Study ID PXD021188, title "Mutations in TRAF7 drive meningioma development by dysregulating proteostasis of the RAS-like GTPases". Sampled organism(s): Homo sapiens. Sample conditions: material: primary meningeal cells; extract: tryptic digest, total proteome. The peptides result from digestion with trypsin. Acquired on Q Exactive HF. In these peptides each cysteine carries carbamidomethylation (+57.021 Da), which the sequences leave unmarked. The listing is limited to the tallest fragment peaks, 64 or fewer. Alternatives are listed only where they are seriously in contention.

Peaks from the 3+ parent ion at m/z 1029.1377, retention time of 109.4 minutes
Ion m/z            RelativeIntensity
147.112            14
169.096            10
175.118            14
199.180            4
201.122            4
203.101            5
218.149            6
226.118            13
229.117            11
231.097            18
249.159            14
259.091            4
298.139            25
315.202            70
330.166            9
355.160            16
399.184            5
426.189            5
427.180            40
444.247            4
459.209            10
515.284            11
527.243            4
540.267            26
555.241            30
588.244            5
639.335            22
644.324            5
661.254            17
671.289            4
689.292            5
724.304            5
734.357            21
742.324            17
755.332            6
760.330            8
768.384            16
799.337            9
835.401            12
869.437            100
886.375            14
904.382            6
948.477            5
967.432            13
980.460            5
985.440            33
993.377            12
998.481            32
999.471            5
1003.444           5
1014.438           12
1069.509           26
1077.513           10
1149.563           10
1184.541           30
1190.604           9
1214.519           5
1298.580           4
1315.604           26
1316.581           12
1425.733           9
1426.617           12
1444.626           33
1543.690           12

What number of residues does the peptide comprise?
Its length is 29 residues.

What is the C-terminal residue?
K = lysine.

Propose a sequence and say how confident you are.
TEVEETAGSVPAEELVEMDAEPQEAEPAK
Probability: 0.99

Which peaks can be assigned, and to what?
147.112 [y1], 169.096 [int(PA)], 201.122 [y2-NH3], 203.101 [a2], 218.149 [y2], 226.118 [int(PQ)], 229.117 [int(EV)], 231.097 [b2], 259.091 [int(EE)], 298.139 [int(PAE)], 315.202 [y3], 330.166 [b3], 355.160 [int(EPQ)], 427.180 [int(PAEE)], 444.247 [y4], 459.209 [b4], 515.284 [y5], 540.267 [int(PAEEL)], 555.241 [int(PQEAE)], 588.244 [b5], 639.335 [int(PAEELV)], 644.324 [y6], 671.289 [b6-H2O], 689.292 [b6], 742.324 [b7-H2O], 760.330 [b7], 799.337 [b8-H2O], 869.437 [y8], 886.375 [b9-H2O], 904.382 [b9], 980.460 [y9-H2O], 985.440 [b10-H2O], 998.481 [y9], 1003.444 [b10], 1069.509 [y10], 1184.541 [y11], 1426.617 [y13-H2O], 1444.626 [y13], 1543.690 [y14]

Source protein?
A-kinase anchor protein 12 (AKAP12, Q02952), residues 433 to 461.

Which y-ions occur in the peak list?
y1, y2, y3, y4, y5, y6, y8, y9, y10, y11, y13 and y14.